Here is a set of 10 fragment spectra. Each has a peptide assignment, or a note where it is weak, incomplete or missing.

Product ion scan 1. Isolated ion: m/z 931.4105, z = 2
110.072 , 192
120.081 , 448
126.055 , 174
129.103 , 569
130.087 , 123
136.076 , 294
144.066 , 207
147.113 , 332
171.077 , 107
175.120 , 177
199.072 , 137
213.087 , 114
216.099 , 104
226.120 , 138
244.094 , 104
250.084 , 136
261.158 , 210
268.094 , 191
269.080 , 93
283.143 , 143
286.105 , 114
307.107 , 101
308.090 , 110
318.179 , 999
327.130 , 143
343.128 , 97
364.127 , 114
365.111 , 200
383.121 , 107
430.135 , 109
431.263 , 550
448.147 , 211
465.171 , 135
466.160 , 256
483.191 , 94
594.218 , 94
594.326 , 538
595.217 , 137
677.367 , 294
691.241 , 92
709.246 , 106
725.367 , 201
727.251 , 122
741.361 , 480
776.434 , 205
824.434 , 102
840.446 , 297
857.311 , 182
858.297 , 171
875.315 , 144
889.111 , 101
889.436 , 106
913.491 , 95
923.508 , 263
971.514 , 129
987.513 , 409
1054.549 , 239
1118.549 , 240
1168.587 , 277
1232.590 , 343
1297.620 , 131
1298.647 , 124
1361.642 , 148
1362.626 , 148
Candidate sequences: {"[+42.0106]-ENGGTENMFVM[+15.9949]YLGNK": 0.85}
Bond coverage: 13 of 15
Observed mass: 1860.806 Da
Ion assignments:
110.072 , 192 n/a
120.081 , 448 imm. F
126.055 , 174 n/a
129.103 , 569 y1-H2O
130.087 , 123 y1-NH3
136.076 , 294 imm. Y
144.066 , 207 a1
147.113 , 332 y1
171.077 , 107 n/a
175.120 , 177 n/a
199.072 , 137 n/a
213.087 , 114 n/a
216.099 , 104 internal-GGT
226.120 , 138 n/a
244.094 , 104 internal-EN
250.084 , 136 n/a
261.158 , 210 y2
268.094 , 191 b2-H2O
269.080 , 93 b2-NH3
283.143 , 143 n/a
286.105 , 114 b2
307.107 , 101 n/a
308.090 , 110 n/a
318.179 , 999 y3
327.130 , 143 n/a
343.128 , 97 b3
364.127 , 114 n/a
365.111 , 200 n/a
383.121 , 107 b4-NH3
430.135 , 109 n/a
431.263 , 550 y4
448.147 , 211 n/a
465.171 , 135 n/a
466.160 , 256 n/a
483.191 , 94 b5-H2O
594.218 , 94 n/a
594.326 , 538 y5
595.217 , 137 n/a
677.367 , 294 y6-CH4SO
691.241 , 92 n/a
709.246 , 106 n/a
725.367 , 201 n/a
727.251 , 122 b7-NH3
741.361 , 480 y6
776.434 , 205 y7-CH4SO
824.434 , 102 n/a
840.446 , 297 y7
857.311 , 182 b8-H2O
858.297 , 171 b8-NH3
875.315 , 144 b8
889.111 , 101 n/a
889.436 , 106 n/a
913.491 , 95 n/a
923.508 , 263 y8-CH4SO
971.514 , 129 n/a
987.513 , 409 y8
1054.549 , 239 y9-CH4SO
1118.549 , 240 y9
1168.587 , 277 y10-CH4SO
1232.590 , 343 y10
1297.620 , 131 n/a
1298.647 , 124 n/a
1361.642 , 148 y11
1362.626 , 148 n/a

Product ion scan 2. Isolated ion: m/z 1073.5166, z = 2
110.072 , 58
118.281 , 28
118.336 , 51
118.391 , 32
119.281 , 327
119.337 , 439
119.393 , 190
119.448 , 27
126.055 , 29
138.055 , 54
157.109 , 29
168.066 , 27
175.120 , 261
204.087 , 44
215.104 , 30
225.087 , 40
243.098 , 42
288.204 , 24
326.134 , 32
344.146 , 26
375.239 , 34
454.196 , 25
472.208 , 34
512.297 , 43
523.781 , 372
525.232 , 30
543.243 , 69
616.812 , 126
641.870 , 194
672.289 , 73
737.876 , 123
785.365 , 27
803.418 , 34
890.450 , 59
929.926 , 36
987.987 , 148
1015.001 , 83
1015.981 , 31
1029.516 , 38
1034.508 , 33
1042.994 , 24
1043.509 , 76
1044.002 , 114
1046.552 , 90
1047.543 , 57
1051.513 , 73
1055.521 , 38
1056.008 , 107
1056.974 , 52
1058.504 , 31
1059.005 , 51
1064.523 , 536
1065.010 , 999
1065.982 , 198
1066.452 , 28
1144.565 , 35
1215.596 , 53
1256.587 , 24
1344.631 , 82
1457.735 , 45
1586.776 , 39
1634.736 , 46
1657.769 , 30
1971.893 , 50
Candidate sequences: {"[+42.0106]-EATQAEIEADRSYQHSLR": 0.85}
Bond coverage: 15 of 17
Observed mass: 2145.019 Da
Ion assignments:
110.072 , 58 imm. H
118.281 , 28 n/a
118.336 , 51 n/a
118.391 , 32 n/a
119.281 , 327 n/a
119.337 , 439 n/a
119.393 , 190 n/a
119.448 , 27 n/a
126.055 , 29 n/a
138.055 , 54 n/a
157.109 , 29 y1-H2O
168.066 , 27 n/a
175.120 , 261 y1
204.087 , 44 n/a
215.104 , 30 a2
225.087 , 40 b2-H2O
243.098 , 42 b2
288.204 , 24 y2
326.134 , 32 b3-H2O
344.146 , 26 b3
375.239 , 34 y3
454.196 , 25 b4-H2O
472.208 , 34 b4
512.297 , 43 y4
523.781 , 372 n/a
525.232 , 30 b5-H2O
543.243 , 69 b5
616.812 , 126 y10 2+
641.870 , 194 n/a
672.289 , 73 b6
737.876 , 123 y12 2+
785.365 , 27 b7
803.418 , 34 y6
890.450 , 59 y7
929.926 , 36 b16 2+
987.987 , 148 y17 2+
1015.001 , 83 n/a
1015.981 , 31 n/a
1029.516 , 38 y8-NH3
1034.508 , 33 n/a
1042.994 , 24 n/a
1043.509 , 76 n/a
1044.002 , 114 n/a
1046.552 , 90 y8
1047.543 , 57 n/a
1051.513 , 73 n/a
1055.521 , 38 n/a
1056.008 , 107 n/a
1056.974 , 52 n/a
1058.504 , 31 n/a
1059.005 , 51 n/a
1064.523 , 536 n/a
1065.010 , 999 precursor-NH3 2+
1065.982 , 198 n/a
1066.452 , 28 n/a
1144.565 , 35 n/a
1215.596 , 53 y10-NH3
1256.587 , 24 b11
1344.631 , 82 y11-NH3
1457.735 , 45 n/a
1586.776 , 39 n/a
1634.736 , 46 b14
1657.769 , 30 n/a
1971.893 , 50 b17

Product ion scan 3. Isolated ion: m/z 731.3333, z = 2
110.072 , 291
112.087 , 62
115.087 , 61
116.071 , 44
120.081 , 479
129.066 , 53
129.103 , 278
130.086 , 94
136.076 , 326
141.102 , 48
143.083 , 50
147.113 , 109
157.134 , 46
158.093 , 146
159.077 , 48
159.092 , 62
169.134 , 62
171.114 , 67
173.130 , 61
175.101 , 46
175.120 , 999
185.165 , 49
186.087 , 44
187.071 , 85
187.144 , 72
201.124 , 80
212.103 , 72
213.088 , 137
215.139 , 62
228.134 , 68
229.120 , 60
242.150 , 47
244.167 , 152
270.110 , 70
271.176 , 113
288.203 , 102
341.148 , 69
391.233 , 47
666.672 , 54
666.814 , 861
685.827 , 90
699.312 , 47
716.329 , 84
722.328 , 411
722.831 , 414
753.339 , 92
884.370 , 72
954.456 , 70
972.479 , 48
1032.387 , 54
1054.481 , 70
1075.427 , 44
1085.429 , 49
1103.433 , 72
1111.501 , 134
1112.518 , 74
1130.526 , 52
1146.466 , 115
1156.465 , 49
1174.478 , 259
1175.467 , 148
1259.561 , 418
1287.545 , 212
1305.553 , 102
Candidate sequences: unknown
Observed mass: 1460.652 Da

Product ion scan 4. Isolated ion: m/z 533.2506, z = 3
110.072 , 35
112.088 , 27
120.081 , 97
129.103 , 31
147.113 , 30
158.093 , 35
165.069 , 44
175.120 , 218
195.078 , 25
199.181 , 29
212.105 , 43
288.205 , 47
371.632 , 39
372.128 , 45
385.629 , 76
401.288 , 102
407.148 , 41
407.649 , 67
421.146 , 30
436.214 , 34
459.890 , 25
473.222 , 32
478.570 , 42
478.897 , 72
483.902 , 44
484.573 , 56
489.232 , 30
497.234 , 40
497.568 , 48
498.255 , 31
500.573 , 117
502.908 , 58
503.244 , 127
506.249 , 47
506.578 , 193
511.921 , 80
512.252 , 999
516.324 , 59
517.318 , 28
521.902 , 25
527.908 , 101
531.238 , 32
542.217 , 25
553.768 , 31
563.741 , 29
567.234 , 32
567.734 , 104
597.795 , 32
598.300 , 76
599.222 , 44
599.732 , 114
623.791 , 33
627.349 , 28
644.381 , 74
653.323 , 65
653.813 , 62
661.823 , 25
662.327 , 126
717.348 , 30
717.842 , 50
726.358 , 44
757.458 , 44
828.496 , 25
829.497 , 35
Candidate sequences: {"M[+15.9949]QQAEQALQDILR with a calcium ion in place of two protons (+37.947 Da) (unlocalised)": 0.90}
Observed mass: 1596.730 Da
Ion assignments:
110.072 , 35 n/a
112.088 , 27 imm. R-NH3
120.081 , 97 n/a
129.103 , 31 n/a
147.113 , 30 n/a
158.093 , 35 y1-NH3
165.069 , 44 n/a
175.120 , 218 y1
195.078 , 25 n/a
199.181 , 29 n/a
212.105 , 43 b2-CH4SO
288.205 , 47 y2
371.632 , 39 n/a
372.128 , 45 n/a
385.629 , 76 n/a
401.288 , 102 y3
407.148 , 41 n/a
407.649 , 67 n/a
421.146 , 30 n/a
436.214 , 34 n/a
459.890 , 25 n/a
473.222 , 32 n/a
478.570 , 42 n/a
478.897 , 72 n/a
483.902 , 44 n/a
484.573 , 56 n/a
489.232 , 30 n/a
497.234 , 40 n/a
497.568 , 48 n/a
498.255 , 31 n/a
500.573 , 117 n/a
502.908 , 58 n/a
503.244 , 127 n/a
506.249 , 47 n/a
506.578 , 193 n/a
511.921 , 80 precursor-CH4SO 3+
512.252 , 999 n/a
516.324 , 59 n/a
517.318 , 28 n/a
521.902 , 25 n/a
527.908 , 101 n/a
531.238 , 32 n/a
542.217 , 25 n/a
553.768 , 31 y9-NH3 2+
563.741 , 29 n/a
567.234 , 32 n/a
567.734 , 104 n/a
597.795 , 32 y10 2+
598.300 , 76 n/a
599.222 , 44 n/a
599.732 , 114 n/a
623.791 , 33 n/a
627.349 , 28 y5-NH3
644.381 , 74 y5
653.323 , 65 n/a
653.813 , 62 n/a
661.823 , 25 y11 2+
662.327 , 126 n/a
717.348 , 30 y12-NH3 2+
717.842 , 50 n/a
726.358 , 44 n/a
757.458 , 44 y6
828.496 , 25 y7
829.497 , 35 n/a

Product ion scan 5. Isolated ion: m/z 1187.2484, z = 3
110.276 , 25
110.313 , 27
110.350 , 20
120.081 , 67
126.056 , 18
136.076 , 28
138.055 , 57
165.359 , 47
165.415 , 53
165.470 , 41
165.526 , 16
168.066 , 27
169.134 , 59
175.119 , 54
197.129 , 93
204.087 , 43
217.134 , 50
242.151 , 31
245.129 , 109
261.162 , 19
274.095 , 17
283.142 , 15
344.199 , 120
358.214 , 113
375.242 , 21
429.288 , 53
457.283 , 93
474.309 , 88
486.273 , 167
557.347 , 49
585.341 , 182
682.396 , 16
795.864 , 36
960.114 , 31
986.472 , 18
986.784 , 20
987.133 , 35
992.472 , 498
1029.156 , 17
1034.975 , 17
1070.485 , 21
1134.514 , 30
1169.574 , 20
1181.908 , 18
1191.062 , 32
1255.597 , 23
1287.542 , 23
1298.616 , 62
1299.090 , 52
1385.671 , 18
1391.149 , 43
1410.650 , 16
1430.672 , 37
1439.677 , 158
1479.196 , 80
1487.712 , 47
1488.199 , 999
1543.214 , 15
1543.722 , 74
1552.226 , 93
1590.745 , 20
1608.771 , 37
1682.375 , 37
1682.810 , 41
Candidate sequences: {"VPFLQPPGQSQLQASYVEFRPSQGC[+57.0215]SP[+15.9949]GYYR": 0.35}
Observed mass: 3558.723 Da
Ion assignments:
110.276 , 25 n/a
110.313 , 27 n/a
110.350 , 20 n/a
120.081 , 67 imm. F
126.056 , 18 n/a
136.076 , 28 imm. Y
138.055 , 57 n/a
165.359 , 47 n/a
165.415 , 53 n/a
165.470 , 41 n/a
165.526 , 16 n/a
168.066 , 27 n/a
169.134 , 59 a2
175.119 , 54 y1
197.129 , 93 b2
204.087 , 43 n/a
217.134 , 50 internal-PF-CO
242.151 , 31 internal-LQ
245.129 , 109 internal-PF
261.162 , 19 internal-FL
274.095 , 17 n/a
283.142 , 15 internal-PGQ
344.199 , 120 b3
358.214 , 113 internal-PFL
375.242 , 21 n/a
429.288 , 53 a4
457.283 , 93 b4
474.309 , 88 n/a
486.273 , 167 internal-PFLQ
557.347 , 49 a5
585.341 , 182 b5
682.396 , 16 b6
795.864 , 36 y13 2+
960.114 , 31 n/a
986.472 , 18 n/a
986.784 , 20 n/a
987.133 , 35 n/a
992.472 , 498 n/a
1029.156 , 17 n/a
1034.975 , 17 y17 2+
1070.485 , 21 y18 2+
1134.514 , 30 y19 2+
1169.574 , 20 n/a
1181.908 , 18 n/a
1191.062 , 32 y20 2+
1255.597 , 23 n/a
1287.542 , 23 y11
1298.616 , 62 y22 2+
1299.090 , 52 n/a
1385.671 , 18 n/a
1391.149 , 43 y24 2+
1410.650 , 16 n/a
1430.672 , 37 y25-H2O 2+
1439.677 , 158 y25 2+
1479.196 , 80 y26-H2O 2+
1487.712 , 47 n/a
1488.199 , 999 y26 2+
1543.214 , 15 y27-H2O 2+
1543.722 , 74 y27-NH3 2+
1552.226 , 93 y27 2+
1590.745 , 20 n/a
1608.771 , 37 y28 2+
1682.375 , 37 n/a
1682.810 , 41 n/a

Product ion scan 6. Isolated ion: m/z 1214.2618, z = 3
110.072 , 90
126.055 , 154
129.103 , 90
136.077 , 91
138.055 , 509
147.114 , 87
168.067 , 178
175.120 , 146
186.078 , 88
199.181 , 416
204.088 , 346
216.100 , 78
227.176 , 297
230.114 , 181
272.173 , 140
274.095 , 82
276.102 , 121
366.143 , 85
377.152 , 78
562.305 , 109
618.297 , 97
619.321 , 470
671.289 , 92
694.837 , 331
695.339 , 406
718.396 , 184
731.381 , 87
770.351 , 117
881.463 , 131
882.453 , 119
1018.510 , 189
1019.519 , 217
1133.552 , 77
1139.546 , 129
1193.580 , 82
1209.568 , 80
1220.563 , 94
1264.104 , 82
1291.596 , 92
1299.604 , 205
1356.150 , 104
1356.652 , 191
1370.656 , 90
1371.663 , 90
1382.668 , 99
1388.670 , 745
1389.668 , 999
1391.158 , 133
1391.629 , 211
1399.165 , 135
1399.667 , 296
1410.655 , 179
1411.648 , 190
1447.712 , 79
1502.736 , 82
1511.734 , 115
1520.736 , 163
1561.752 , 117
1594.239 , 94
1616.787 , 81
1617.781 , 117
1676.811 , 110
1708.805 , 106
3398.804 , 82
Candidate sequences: {"LITQM[+15.9949]QLSLAESEASLGNTNIPASDHYVGPNGFK, carrying a sodium ion in place of a proton (+21.982 Da) at an undetermined site": 0.40}
Observed mass: 3639.764 Da
Ion assignments:
110.072 , 90 imm. H
126.055 , 154 n/a
129.103 , 90 y1-H2O
136.077 , 91 imm. Y
138.055 , 509 n/a
147.114 , 87 y1
168.067 , 178 n/a
175.120 , 146 n/a
186.078 , 88 n/a
199.181 , 416 a2
204.088 , 346 n/a
216.100 , 78 n/a
227.176 , 297 b2
230.114 , 181 n/a
272.173 , 140 n/a
274.095 , 82 n/a
276.102 , 121 n/a
366.143 , 85 n/a
377.152 , 78 internal-TQM[+15.9949]
562.305 , 109 y5
618.297 , 97 n/a
619.321 , 470 y6
671.289 , 92 n/a
694.837 , 331 y13 2+
695.339 , 406 y13 2+ iso1
718.396 , 184 y7
731.381 , 87 b6
770.351 , 117 n/a
881.463 , 131 y8
882.453 , 119 n/a
1018.510 , 189 y9
1019.519 , 217 y9 iso1
1133.552 , 77 y10
1139.546 , 129 n/a
1193.580 , 82 n/a
1209.568 , 80 n/a
1220.563 , 94 y11
1264.104 , 82 n/a
1291.596 , 92 y12
1299.604 , 205 n/a
1356.150 , 104 n/a
1356.652 , 191 n/a
1370.656 , 90 y13-H2O
1371.663 , 90 b26-H2O 2+
1382.668 , 99 n/a
1388.670 , 745 y13
1389.668 , 999 y13 iso1
1391.158 , 133 n/a
1391.629 , 211 n/a
1399.165 , 135 y27 2+
1399.667 , 296 y27 2+ iso1
1410.655 , 179 n/a
1411.648 , 190 n/a
1447.712 , 79 n/a
1502.736 , 82 b28-H2O 2+
1511.734 , 115 b28 2+
1520.736 , 163 n/a
1561.752 , 117 n/a
1594.239 , 94 n/a
1616.787 , 81 n/a
1617.781 , 117 n/a
1676.811 , 110 n/a
1708.805 , 106 n/a
3398.804 , 82 n/a

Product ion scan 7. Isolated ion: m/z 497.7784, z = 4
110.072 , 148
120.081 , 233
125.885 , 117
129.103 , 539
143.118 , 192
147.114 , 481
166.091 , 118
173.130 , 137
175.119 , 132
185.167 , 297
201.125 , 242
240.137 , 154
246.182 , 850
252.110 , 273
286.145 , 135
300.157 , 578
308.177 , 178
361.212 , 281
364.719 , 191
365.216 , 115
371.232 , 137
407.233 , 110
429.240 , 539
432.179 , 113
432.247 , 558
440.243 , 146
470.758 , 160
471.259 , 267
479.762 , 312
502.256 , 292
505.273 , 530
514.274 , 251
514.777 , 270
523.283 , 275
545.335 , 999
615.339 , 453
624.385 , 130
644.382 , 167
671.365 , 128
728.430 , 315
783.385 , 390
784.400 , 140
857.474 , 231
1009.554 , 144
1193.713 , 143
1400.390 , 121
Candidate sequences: {"GH[+57.0215]LHLLETSIDGILADVK": 0.60, "[+57.0215]-GHLHLLETSIDGILADVK": 0.10}
The site of the modification is ambiguous.
Observed mass: 1987.084 Da
Ion assignments, assuming the first:
110.072 , 148 imm. H
120.081 , 233 n/a
125.885 , 117 n/a
129.103 , 539 y1-H2O
143.118 , 192 n/a
147.114 , 481 y1
166.091 , 118 n/a
173.130 , 137 internal-SI-CO
175.119 , 132 n/a
185.167 , 297 n/a
201.125 , 242 internal-SI
240.137 , 154 n/a
246.182 , 850 y2
252.110 , 273 b2
286.145 , 135 internal-IDG
300.157 , 578 internal-LAD
308.177 , 178 b5 2+
361.212 , 281 y3
364.719 , 191 b6 2+
365.216 , 115 n/a
371.232 , 137 n/a
407.233 , 110 y8-NH3 2+
429.240 , 539 b7 2+
432.179 , 113 n/a
432.247 , 558 y4
440.243 , 146 n/a
470.758 , 160 b8-H2O 2+
471.259 , 267 n/a
479.762 , 312 b8 2+
502.256 , 292 b4
505.273 , 530 n/a
514.274 , 251 b9-H2O 2+
514.777 , 270 b9-H2O 2+ iso1
523.283 , 275 b9 2+
545.335 , 999 y5
615.339 , 453 b5
624.385 , 130 n/a
644.382 , 167 n/a
671.365 , 128 n/a
728.430 , 315 b6
783.385 , 390 n/a
784.400 , 140 n/a
857.474 , 231 b7
1009.554 , 144 n/a
1193.713 , 143 n/a
1400.390 , 121 n/a

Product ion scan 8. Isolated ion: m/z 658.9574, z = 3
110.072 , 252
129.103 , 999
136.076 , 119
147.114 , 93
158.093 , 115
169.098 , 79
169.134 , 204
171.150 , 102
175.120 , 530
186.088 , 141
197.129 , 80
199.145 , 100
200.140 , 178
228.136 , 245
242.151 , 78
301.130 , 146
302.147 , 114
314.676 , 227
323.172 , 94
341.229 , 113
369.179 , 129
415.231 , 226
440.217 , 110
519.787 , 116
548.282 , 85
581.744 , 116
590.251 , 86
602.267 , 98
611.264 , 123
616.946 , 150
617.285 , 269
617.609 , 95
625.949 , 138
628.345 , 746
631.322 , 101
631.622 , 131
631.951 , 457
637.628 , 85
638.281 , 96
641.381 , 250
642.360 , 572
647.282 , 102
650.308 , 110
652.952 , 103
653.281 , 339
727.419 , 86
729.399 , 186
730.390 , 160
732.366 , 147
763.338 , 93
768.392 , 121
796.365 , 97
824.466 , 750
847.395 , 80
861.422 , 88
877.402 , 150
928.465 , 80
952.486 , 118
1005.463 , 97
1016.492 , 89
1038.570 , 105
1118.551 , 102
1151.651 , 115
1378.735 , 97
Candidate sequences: {"QGTVALQEAQDTM[+15.9949]QGTSR + a calcium ion in place of two protons (+37.947 Da) (site open)": 0.40}
Observed mass: 1973.850 Da
Ion assignments:
110.072 , 252 n/a
129.103 , 999 n/a
136.076 , 119 n/a
147.114 , 93 n/a
158.093 , 115 a2
169.098 , 79 n/a
169.134 , 204 n/a
171.150 , 102 n/a
175.120 , 530 y1
186.088 , 141 b2
197.129 , 80 n/a
199.145 , 100 n/a
200.140 , 178 n/a
228.136 , 245 n/a
242.151 , 78 n/a
301.130 , 146 n/a
302.147 , 114 n/a
314.676 , 227 n/a
323.172 , 94 n/a
341.229 , 113 n/a
369.179 , 129 b4-NH3
415.231 , 226 n/a
440.217 , 110 b5-NH3
519.787 , 116 n/a
548.282 , 85 y5
581.744 , 116 n/a
590.251 , 86 n/a
602.267 , 98 n/a
611.264 , 123 n/a
616.946 , 150 n/a
617.285 , 269 n/a
617.609 , 95 n/a
625.949 , 138 n/a
628.345 , 746 n/a
631.322 , 101 n/a
631.622 , 131 n/a
631.951 , 457 n/a
637.628 , 85 n/a
638.281 , 96 n/a
641.381 , 250 n/a
642.360 , 572 n/a
647.282 , 102 n/a
650.308 , 110 n/a
652.952 , 103 precursor-H2O 3+
653.281 , 339 precursor-NH3 3+
727.419 , 86 n/a
729.399 , 186 n/a
730.390 , 160 n/a
732.366 , 147 y7-CH4SO
763.338 , 93 n/a
768.392 , 121 n/a
796.365 , 97 y7
824.466 , 750 n/a
847.395 , 80 y8-CH4SO
861.422 , 88 n/a
877.402 , 150 n/a
928.465 , 80 n/a
952.486 , 118 n/a
1005.463 , 97 n/a
1016.492 , 89 n/a
1038.570 , 105 n/a
1118.551 , 102 n/a
1151.651 , 115 n/a
1378.735 , 97 n/a

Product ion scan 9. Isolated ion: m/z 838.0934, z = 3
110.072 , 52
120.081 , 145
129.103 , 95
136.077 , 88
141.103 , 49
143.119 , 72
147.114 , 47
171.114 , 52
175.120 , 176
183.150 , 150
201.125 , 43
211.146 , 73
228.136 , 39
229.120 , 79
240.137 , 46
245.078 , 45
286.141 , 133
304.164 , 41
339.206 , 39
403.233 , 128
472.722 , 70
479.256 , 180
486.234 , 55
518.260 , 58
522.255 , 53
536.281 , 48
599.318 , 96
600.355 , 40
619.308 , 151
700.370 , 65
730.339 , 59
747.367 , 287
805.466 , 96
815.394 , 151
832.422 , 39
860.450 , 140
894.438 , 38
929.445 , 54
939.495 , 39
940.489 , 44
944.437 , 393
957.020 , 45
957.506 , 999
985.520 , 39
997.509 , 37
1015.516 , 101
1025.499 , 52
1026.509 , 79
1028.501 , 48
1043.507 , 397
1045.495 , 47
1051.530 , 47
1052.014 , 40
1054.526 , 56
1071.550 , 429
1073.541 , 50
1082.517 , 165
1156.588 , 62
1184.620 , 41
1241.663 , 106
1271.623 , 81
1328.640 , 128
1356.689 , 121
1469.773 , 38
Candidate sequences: {"K[+57.0215]ANDITDEVLDGLNPIQTDVER": 0.50, "KAND[+57.0215]ITDEVLDGLNPIQTDVER": 0.10, "[+57.0215]-KANDITDEVLDGLNPIQTDVER": 0.10}
The site of the modification is ambiguous.
Observed mass: 2511.258 Da
Ion assignments, assuming the first:
110.072 , 52 n/a
120.081 , 145 b2-H2O 2+
129.103 , 95 n/a
136.077 , 88 n/a
141.103 , 49 n/a
143.119 , 72 internal-GL-CO
147.114 , 47 n/a
171.114 , 52 internal-GL
175.120 , 176 y1
183.150 , 150 internal-PI-CO
201.125 , 43 internal-DI-CO
211.146 , 73 internal-PI
228.136 , 39 internal-LN
229.120 , 79 internal-DI
240.137 , 46 b2-NH3
245.078 , 45 internal-DE
286.141 , 133 internal-LDG
304.164 , 41 y2
339.206 , 39 internal-PIQ
403.233 , 128 y3
472.722 , 70 b8 2+
479.256 , 180 y8 2+
486.234 , 55 b4
518.260 , 58 y4
522.255 , 53 b9 2+
536.281 , 48 y9 2+
599.318 , 96 b5
600.355 , 40 n/a
619.308 , 151 y5
700.370 , 65 b6
730.339 , 59 y6-NH3
747.367 , 287 y6
805.466 , 96 n/a
815.394 , 151 b7
832.422 , 39 precursor-NH3 3+
860.450 , 140 y7
894.438 , 38 n/a
929.445 , 54 n/a
939.495 , 39 y8-H2O
940.489 , 44 y8-NH3
944.437 , 393 b8
957.020 , 45 n/a
957.506 , 999 y8
985.520 , 39 n/a
997.509 , 37 n/a
1015.516 , 101 a9
1025.499 , 52 b9-H2O
1026.509 , 79 n/a
1028.501 , 48 n/a
1043.507 , 397 b9
1045.495 , 47 n/a
1051.530 , 47 n/a
1052.014 , 40 n/a
1054.526 , 56 y9-NH3
1071.550 , 429 y9
1073.541 , 50 n/a
1082.517 , 165 n/a
1156.588 , 62 b10
1184.620 , 41 n/a
1241.663 , 106 y11
1271.623 , 81 b11
1328.640 , 128 b12
1356.689 , 121 y12
1469.773 , 38 y13

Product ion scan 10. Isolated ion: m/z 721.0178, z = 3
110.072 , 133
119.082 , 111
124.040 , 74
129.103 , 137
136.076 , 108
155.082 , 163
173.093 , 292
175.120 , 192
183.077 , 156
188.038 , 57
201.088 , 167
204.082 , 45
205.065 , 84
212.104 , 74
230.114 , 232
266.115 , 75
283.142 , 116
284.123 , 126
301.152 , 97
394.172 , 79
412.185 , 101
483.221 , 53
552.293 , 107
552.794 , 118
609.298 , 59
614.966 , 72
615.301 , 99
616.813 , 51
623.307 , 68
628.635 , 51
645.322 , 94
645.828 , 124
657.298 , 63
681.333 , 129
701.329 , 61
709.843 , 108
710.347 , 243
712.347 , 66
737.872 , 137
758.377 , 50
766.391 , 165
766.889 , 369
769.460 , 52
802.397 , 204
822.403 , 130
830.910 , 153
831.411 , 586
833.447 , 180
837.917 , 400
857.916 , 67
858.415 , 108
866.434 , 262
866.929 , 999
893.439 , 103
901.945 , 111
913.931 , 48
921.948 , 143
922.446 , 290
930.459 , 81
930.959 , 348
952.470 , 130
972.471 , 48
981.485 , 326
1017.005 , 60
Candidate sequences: {"EATQAEIEADRSYQH[+57.0215]SLR": 0.65}
Observed mass: 2160.032 Da
Ion assignments:
110.072 , 133 imm. H
119.082 , 111 n/a
124.040 , 74 n/a
129.103 , 137 n/a
136.076 , 108 imm. Y
155.082 , 163 n/a
173.093 , 292 a2
175.120 , 192 y1
183.077 , 156 b2-H2O
188.038 , 57 n/a
201.088 , 167 b2
204.082 , 45 n/a
205.065 , 84 n/a
212.104 , 74 n/a
230.114 , 232 n/a
266.115 , 75 n/a
283.142 , 116 internal-ATQ-H2O
284.123 , 126 b3-H2O
301.152 , 97 internal-ATQ
394.172 , 79 n/a
412.185 , 101 b4-H2O
483.221 , 53 b5-H2O
552.293 , 107 y8 2+
552.794 , 118 y8 2+ iso1
609.298 , 59 n/a
614.966 , 72 n/a
615.301 , 99 n/a
616.813 , 51 n/a
623.307 , 68 n/a
628.635 , 51 n/a
645.322 , 94 y10 2+
645.828 , 124 y10 2+ iso1
657.298 , 63 n/a
681.333 , 129 n/a
701.329 , 61 y11-NH3 2+
709.843 , 108 y11 2+
710.347 , 243 n/a
712.347 , 66 n/a
737.872 , 137 n/a
758.377 , 50 n/a
766.391 , 165 y12 2+
766.889 , 369 n/a
769.460 , 52 n/a
802.397 , 204 n/a
822.403 , 130 y13-NH3 2+
830.910 , 153 y13 2+
831.411 , 586 n/a
833.447 , 180 n/a
837.917 , 400 n/a
857.916 , 67 y14-NH3 2+
858.415 , 108 y14-NH3 2+ iso1
866.434 , 262 y14 2+
866.929 , 999 n/a
893.439 , 103 n/a
901.945 , 111 n/a
913.931 , 48 n/a
921.948 , 143 y15-NH3 2+
922.446 , 290 y15-NH3 2+ iso1
930.459 , 81 y15 2+
930.959 , 348 n/a
952.470 , 130 n/a
972.471 , 48 y16-NH3 2+
981.485 , 326 n/a
1017.005 , 60 n/a

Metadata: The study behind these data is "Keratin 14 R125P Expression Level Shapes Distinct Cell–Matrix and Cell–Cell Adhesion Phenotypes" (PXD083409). Sample: Homo sapiens. Peptides were generated by digestion with trypsin. MS instrument: Q Exactive HF.